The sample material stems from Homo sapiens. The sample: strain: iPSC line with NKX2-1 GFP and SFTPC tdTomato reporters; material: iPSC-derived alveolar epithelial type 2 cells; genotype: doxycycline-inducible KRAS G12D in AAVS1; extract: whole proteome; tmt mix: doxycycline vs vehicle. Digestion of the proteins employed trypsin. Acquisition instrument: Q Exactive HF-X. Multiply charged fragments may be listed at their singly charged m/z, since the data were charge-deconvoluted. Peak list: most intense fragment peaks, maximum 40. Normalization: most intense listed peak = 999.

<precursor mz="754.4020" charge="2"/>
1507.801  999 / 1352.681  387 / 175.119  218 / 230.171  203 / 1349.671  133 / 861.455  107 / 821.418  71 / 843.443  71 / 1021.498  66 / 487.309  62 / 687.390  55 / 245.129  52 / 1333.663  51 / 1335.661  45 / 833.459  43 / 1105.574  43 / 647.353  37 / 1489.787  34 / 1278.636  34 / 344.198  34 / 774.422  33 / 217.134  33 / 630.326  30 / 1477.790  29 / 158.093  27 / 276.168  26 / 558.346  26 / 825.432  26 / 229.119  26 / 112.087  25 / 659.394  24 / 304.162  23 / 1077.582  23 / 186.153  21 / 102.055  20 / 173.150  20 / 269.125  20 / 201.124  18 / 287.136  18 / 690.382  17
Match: (tmt)-KEAESSPFVER
Estimated probability: 0.80
Runners-up: K(tmt)EAESSPFVER (0.15)
Protein: Endoplasmin (HSP90B1, P14625)
Position in protein: 547-557
Peaks accounted for for the first candidate:
1507.801  999 = precursor / 1352.681  387 = ? / 175.119  218 = y1 / 230.171  203 = tag ion / 1349.671  133 = ? / 861.455  107 = b6 / 821.418  71 = y7 / 843.443  71 = b6-H2O / 1021.498  66 = y9 / 487.309  62 = b2 / 687.390  55 = b4 / 245.129  52 = ? / 1333.663  51 = ? / 1335.661  45 = ? / 833.459  43 = a6 / 1105.574  43 = b8 / 647.353  37 = y5 / 1489.787  34 = ? / 1278.636  34 = ? / 344.198  34 = int(PFV) / 774.422  33 = b5 / 217.134  33 = ? / 630.326  30 = y5-NH3 / 1477.790  29 = ? / 158.093  27 = y1-NH3 / 276.168  26 = ? / 558.346  26 = b3 / 825.432  26 = ? / 229.119  26 = ? / 112.087  25 = immonium R-NH3 / 659.394  24 = a4 / 304.162  23 = y2 / 1077.582  23 = a8 / 186.153  21 = ? / 102.055  20 = immonium E / 173.150  20 = ? / 269.125  20 = ? / 201.124  18 = ? / 287.136  18 = y2-NH3 / 690.382  17 = ?